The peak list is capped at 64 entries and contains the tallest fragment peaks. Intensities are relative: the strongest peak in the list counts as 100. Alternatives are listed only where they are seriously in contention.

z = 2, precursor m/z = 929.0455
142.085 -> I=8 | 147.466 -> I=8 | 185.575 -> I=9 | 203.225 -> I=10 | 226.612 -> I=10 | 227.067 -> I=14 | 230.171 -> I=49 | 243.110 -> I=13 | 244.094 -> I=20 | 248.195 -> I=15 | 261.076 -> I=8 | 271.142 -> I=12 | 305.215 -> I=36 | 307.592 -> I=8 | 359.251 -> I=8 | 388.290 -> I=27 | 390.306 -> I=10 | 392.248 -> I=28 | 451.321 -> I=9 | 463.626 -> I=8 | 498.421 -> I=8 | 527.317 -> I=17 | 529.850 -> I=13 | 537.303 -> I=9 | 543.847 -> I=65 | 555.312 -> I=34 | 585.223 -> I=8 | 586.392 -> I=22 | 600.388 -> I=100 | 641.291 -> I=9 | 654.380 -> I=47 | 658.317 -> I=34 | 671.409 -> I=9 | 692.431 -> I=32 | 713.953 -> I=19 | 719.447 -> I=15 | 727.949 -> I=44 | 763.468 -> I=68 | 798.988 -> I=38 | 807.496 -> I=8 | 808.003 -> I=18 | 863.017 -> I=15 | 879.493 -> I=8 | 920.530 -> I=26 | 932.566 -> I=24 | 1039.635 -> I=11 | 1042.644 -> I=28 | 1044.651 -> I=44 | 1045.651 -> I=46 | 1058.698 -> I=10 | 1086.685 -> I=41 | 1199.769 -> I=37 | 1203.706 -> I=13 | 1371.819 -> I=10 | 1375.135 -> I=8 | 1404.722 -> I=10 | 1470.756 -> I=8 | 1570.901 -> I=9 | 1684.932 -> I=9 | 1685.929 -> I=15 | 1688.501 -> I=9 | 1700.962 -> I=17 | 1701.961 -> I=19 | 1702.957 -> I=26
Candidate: [+304.2071]-SYVK[+304.2071]LPSAAAQN
How sure: confident
Lower-ranked matches: nothing close
Modifications: a TMTpro tag on the N-terminus and a TMTpro tag on K4 | Elemental formula: C71[13C]14H139N17[15N]4O24 | Theoretical neutral mass: 1856.0653 Da | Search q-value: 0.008 | Protein match: Large ribosomal subunit protein uL2m (Mrpl2, Q9D773) | Protein positions: 295-306 | Organism: Mus musculus | Measured neutral mass: 1856.076 Da
Annotation:
142.085 -> I=8 [none] | 147.466 -> I=8 [none] | 185.575 -> I=9 [none] | 203.225 -> I=10 [none] | 226.612 -> I=10 [none] | 227.067 -> I=14 [none] | 230.171 -> I=49 [none] | 243.110 -> I=13 [y2-H2O] | 244.094 -> I=20 [y2-NH3] | 248.195 -> I=15 [none] | 261.076 -> I=8 [none] | 271.142 -> I=12 [AAQ internal] | 305.215 -> I=36 [intact tag] | 307.592 -> I=8 [none] | 359.251 -> I=8 [none] | 388.290 -> I=27 [none] | 390.306 -> I=10 [none] | 392.248 -> I=28 [b1] | 451.321 -> I=9 [none] | 463.626 -> I=8 [none] | 498.421 -> I=8 [none] | 527.317 -> I=17 [a2] | 529.850 -> I=13 [none] | 537.303 -> I=9 [b2-H2O] | 543.847 -> I=65 [none] | 555.312 -> I=34 [b2] | 585.223 -> I=8 [none] | 586.392 -> I=22 [none] | 600.388 -> I=100 [none] | 641.291 -> I=9 [y7-NH3] | 654.380 -> I=47 [b3] | 658.317 -> I=34 [y7] | 671.409 -> I=9 [none] | 692.431 -> I=32 [b7^2] | 713.953 -> I=19 [none] | 719.447 -> I=15 [none] | 727.949 -> I=44 [b8^2] | 763.468 -> I=68 [b9^2] | 798.988 -> I=38 [b10^2] | 807.496 -> I=8 [none] | 808.003 -> I=18 [none] | 863.017 -> I=15 [b11^2] | 879.493 -> I=8 [none] | 920.530 -> I=26 [precursor-NH3^2] | 932.566 -> I=24 [none] | 1039.635 -> I=11 [none] | 1042.644 -> I=28 [none] | 1044.651 -> I=44 [none] | 1045.651 -> I=46 [none] | 1058.698 -> I=10 [none] | 1086.685 -> I=41 [b4] | 1199.769 -> I=37 [b5] | 1203.706 -> I=13 [y9] | 1371.819 -> I=10 [none] | 1375.135 -> I=8 [none] | 1404.722 -> I=10 [none] | 1470.756 -> I=8 [none] | 1570.901 -> I=9 [none] | 1684.932 -> I=9 [none] | 1685.929 -> I=15 [none] | 1688.501 -> I=9 [none] | 1700.962 -> I=17 [none] | 1701.961 -> I=19 [none] | 1702.957 -> I=26 [none]

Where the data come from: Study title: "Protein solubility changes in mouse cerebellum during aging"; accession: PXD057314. The sample is from Mus musculus. Sample details: run type: fraction series; material: cerebellum; fraction: 20. Protease: trypsin. Instrument used: Orbitrap Exploris 480. Fragmentation used: HCD.